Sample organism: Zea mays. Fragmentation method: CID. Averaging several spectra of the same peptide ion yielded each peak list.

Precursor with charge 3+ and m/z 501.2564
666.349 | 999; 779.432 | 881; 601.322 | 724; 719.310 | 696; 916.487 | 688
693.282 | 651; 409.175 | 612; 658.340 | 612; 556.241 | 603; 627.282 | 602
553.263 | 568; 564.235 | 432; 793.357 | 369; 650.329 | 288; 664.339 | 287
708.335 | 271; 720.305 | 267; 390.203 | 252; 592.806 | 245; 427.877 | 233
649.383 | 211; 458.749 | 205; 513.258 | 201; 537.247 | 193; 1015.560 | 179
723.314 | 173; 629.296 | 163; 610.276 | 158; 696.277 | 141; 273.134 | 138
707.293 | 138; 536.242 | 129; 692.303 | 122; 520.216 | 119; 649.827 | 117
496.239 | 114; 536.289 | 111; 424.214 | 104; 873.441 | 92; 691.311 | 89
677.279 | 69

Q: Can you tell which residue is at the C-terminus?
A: Arginine, symbol R.

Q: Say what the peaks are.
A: y3 = 390.203; y4 = 553.263; y5 = 666.349; y6 = 779.432; y7 = 916.487; y7^2 = 458.749; y8 = 1015.560; y9^2 = 601.322; y10^2 = 658.340; b6 = 723.314; y4-NH3 = 536.242; y9-NH3^2 = 592.806; y10-NH3^2 = 649.827; int(WVHI) = 536.289; int(NWVH) = 537.247

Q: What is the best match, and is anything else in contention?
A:
* DANWVHILYQSR (firm)

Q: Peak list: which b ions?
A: b6.

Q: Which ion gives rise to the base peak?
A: Ion y5 is the peak at m/z 666.349: the last 5 residues (LYQSR), charge 1+.